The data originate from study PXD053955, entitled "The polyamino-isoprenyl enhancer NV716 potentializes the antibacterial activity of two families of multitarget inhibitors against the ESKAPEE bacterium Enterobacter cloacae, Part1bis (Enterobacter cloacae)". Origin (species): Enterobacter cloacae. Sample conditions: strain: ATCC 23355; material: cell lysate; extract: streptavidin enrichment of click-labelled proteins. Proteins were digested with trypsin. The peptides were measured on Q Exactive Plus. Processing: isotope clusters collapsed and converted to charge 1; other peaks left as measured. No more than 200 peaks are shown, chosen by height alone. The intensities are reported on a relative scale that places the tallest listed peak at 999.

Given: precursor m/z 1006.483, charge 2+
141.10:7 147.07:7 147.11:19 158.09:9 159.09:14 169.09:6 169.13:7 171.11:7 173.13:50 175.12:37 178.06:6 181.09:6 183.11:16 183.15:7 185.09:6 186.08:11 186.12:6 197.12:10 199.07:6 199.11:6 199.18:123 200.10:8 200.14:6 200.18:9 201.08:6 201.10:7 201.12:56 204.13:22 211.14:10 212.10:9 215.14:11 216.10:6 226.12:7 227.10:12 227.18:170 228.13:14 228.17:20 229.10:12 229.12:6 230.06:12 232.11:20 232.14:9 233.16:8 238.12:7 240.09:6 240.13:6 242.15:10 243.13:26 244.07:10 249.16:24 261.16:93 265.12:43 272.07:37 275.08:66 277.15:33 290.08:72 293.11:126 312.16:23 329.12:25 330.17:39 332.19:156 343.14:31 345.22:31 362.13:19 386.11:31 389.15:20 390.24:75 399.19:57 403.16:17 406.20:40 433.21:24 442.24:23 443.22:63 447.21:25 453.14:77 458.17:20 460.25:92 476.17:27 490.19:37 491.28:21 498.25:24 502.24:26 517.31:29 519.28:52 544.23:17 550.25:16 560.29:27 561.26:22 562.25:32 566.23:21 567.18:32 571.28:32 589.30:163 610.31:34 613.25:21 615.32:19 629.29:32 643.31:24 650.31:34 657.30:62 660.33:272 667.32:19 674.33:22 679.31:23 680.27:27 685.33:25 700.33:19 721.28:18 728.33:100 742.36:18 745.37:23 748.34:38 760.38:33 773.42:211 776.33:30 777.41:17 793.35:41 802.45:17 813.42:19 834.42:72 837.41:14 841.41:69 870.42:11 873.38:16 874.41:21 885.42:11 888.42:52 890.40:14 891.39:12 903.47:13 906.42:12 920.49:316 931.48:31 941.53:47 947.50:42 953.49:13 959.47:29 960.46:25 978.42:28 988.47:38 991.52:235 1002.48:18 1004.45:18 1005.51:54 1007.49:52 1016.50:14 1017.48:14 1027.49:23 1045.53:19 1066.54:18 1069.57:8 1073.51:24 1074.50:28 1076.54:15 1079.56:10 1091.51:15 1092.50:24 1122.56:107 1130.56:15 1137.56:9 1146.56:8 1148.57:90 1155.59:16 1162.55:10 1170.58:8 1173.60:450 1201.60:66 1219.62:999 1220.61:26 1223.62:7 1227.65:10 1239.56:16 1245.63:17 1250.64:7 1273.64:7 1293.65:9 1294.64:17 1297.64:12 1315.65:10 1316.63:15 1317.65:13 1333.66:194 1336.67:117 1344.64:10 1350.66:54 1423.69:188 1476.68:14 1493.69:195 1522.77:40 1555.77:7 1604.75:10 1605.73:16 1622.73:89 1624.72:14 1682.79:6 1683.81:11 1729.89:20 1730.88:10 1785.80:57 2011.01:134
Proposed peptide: LLYEC[Carbamidomethyl]NPMAFLAEQAGGK (0.99)
Modified residues: carbamidomethylation on C5
Intensity explained: 52%
Measured neutral mass: 2010.951 Da
Order not shown by the fragments: G16-K18
Explained peaks: 1219.62 is y12, 920.49 is y9, 660.33 is y7, 991.52 is y10, 773.42 is y8, 1493.69 is y14, 1333.66 is y13, 227.18 is b2, 589.30 is y6, 332.19 is y4, 293.11 is internal-YE, 1122.56 is y11, 261.16 is y3, 460.25 is y5, 1622.73 is y15, 453.14 is internal-YEC[Carbamidomethyl], 390.24 is b3, 290.08 is internal-EC[Carbamidomethyl], 1201.60 is y12-H2O, 275.08 is internal-C[Carbamidomethyl]N, 443.22 is y5-NH3, 1785.80 is y16, 519.28 is b4, 265.12 is internal-YE-CO, 793.35 is b6, 406.20 is internal-LYE, 272.07 is internal-EC[Carbamidomethyl]-H2O, 610.31 is y12++, 277.15 is internal-LY, 571.28 is y6-H2O, 776.33 is b6-NH3, 560.29 is internal-PMAFL, 1220.61 is y12 isotope, 447.21 is internal-PMAF, 249.16 is internal-LY-CO, 643.31 is y7-NH3, 679.31 is b5, 566.23 is internal-LYEC[Carbamidomethyl], 1239.56 is b10, 873.38 is b7-NH3, 1316.63 is y13-NH3, 890.40 is b7, 1317.65 is y13-NH3 isotope, 1315.65 is y13-H2O